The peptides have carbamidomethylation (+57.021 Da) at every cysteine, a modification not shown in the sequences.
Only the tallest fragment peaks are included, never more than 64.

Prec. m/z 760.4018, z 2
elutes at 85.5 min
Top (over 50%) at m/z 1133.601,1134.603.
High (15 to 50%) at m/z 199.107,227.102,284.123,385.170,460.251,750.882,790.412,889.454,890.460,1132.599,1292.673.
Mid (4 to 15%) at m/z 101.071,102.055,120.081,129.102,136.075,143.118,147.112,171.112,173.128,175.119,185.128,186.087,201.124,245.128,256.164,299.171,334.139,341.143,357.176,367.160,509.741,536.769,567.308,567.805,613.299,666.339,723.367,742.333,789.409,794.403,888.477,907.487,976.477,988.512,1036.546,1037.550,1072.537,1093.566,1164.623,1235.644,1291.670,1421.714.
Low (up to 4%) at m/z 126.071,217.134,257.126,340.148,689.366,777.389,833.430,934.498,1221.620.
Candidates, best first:
1. GLQQWIAGYNEIK: 0.90
Modified residues: none
Formula: C70H106N18O20
Calculated mass: 1518.7831 Da
Matched intensity: 17%
Backbone bonds with an ion: 8 of 12
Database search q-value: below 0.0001
Source protein: Peptide chain release factor 2 (prfB, A0AB37MB04)
Taxon: Bacteroides intestinalis
Observed mass: 1518.789 Da
Fragment ions:
101.071: imm(Q)
102.055: imm(E)
129.102: y1-H2O+
136.075: imm(Y)
143.118: a2+
147.112: y1+
171.112: b2+
299.171: b3+
666.339: y5+
723.367: y6+
794.403: y7+
890.460: y8-NH3+
907.487: y8+
1093.566: y9+
1221.620: y10+

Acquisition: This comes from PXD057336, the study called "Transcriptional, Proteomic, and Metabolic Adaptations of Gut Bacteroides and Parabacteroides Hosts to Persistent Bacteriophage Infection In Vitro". Enzymatic digestion was performed using trypsin. Note that the data were acquired on Orbitrap Exploris 480 with HCD fragmentation.